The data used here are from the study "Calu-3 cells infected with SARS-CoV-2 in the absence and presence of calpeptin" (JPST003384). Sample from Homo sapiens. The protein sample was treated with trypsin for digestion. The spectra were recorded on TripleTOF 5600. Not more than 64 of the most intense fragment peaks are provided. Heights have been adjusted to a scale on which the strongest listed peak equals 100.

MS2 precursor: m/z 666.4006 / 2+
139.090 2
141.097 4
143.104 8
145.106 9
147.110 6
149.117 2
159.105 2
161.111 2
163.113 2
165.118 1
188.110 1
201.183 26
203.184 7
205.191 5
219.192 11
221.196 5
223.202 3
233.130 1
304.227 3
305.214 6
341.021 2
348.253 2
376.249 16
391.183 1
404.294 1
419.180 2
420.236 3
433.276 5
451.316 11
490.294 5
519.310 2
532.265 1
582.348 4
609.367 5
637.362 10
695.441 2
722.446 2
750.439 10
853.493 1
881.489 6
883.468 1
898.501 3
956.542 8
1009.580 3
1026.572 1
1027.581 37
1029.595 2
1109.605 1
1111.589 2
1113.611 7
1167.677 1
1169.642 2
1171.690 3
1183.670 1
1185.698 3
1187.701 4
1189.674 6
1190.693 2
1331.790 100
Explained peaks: {"y1": 451.316, "y2": 582.348, "y3": 695.441, "y6": 956.542, "b1": 376.249, "b2": 433.276, "b3": 490.294, "b4": 637.362, "b5": 750.439, "b6": 881.489, "a1": 348.253, "a4": 609.367, "a5": 722.446, "a6": 853.493, "precursor": 1331.790, "cleaved tag": 305.214}
Possible sequences:
- (itraq8)-AGGFLMK(itraq8) | high, 99%
Mods: an iTRAQ 8-plex tag on the N-terminus and an iTRAQ 8-plex tag on K7
Formula: C47[13C]14H102N14[15N]2O14S
Theoretical neutral mass: 1330.7893 Da
Mass error: -2.0 ppm
Intensity explained: 50%
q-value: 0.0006
From protein: Phosphoglycerate kinase 1 (PGK1, P00558)
Protein's organism: Homo sapiens
Precursor neutral mass: 1330.787 Da
Residues whose order the peaks leave open: none